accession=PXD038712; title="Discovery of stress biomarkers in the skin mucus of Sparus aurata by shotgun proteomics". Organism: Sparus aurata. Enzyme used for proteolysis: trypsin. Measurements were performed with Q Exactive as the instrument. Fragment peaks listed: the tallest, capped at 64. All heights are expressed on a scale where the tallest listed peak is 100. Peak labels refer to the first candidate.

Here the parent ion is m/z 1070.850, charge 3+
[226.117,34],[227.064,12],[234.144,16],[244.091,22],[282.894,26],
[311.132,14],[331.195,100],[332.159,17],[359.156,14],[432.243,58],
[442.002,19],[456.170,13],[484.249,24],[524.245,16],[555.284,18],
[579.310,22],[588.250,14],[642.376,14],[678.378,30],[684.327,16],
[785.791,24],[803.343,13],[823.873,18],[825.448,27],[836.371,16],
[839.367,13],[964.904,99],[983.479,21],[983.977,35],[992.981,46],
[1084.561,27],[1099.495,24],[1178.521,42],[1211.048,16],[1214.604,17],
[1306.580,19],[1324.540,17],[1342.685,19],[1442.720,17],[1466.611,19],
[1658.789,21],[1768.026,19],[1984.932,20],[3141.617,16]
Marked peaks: int. QP (226.117) | y2 (234.144) | int. QD (244.091) | y3 (331.195) | int. ETQ (359.156) | y4 (432.243) | b4 (484.249) | b5 (555.284) | y5 (579.310) | y6 (678.378) | b6 (684.327) | y7 (825.448) | y18-H2O 2+ (983.479) | y18-H2O 2+ isotope (983.977) | y10 (1084.561) | b10 (1099.495) | y13 (1442.720)
Possible identities:
1. NLQQAETQDAQPQTSQTQETSAFVFTPSK (confidence 0.90)
Formula: C136H212N38O52
Calculated mass: 3209.5113 Da
Neutral mass: 3209.528 Da
Likely also present: VIPSFMC[+57.0215]QGGDITNSDGTGGK (2+, m/z 1070.98): y9 (836.371) | y13 (1178.521) | y14 (1306.580) | y15 (1466.611)